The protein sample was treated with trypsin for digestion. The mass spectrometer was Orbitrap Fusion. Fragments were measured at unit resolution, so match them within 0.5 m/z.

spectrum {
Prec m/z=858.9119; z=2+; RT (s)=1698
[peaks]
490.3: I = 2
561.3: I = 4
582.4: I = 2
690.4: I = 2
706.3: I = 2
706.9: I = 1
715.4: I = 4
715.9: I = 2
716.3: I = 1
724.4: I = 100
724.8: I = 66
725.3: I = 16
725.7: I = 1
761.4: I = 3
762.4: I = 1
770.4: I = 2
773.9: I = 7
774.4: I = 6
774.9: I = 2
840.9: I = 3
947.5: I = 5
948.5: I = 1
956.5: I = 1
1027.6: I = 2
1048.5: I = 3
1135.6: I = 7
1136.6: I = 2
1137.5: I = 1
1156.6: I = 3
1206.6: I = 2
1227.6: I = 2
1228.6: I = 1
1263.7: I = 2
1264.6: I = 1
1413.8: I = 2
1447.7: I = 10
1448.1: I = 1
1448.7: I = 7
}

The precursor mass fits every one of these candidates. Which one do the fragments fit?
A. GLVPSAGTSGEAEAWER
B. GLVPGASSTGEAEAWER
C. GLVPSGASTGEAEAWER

The answer is C. The number of matched b and y ions is 17 for A, 17 for B and 19 for C.

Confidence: 99%
Marked peaks: 724.4 [y14++], 1447.7 [y14], 1135.6 [y10], 773.9 [y15++], 947.5 [y8], 561.3 [y4], 715.4 [y14-H2O++], 761.4 [y6], 1156.6 [b13], 1048.5 [y9], 490.3 [y3], 1136.6 [y10 M+1], 1227.6 [b14], 1206.6 [y11], 582.4 [b7], 1027.6 [b12], 690.4 [y5], 956.5 [b11], 948.5 [y8 M+1], 1228.6 [b14 M+1], 762.4 [y6 M+1]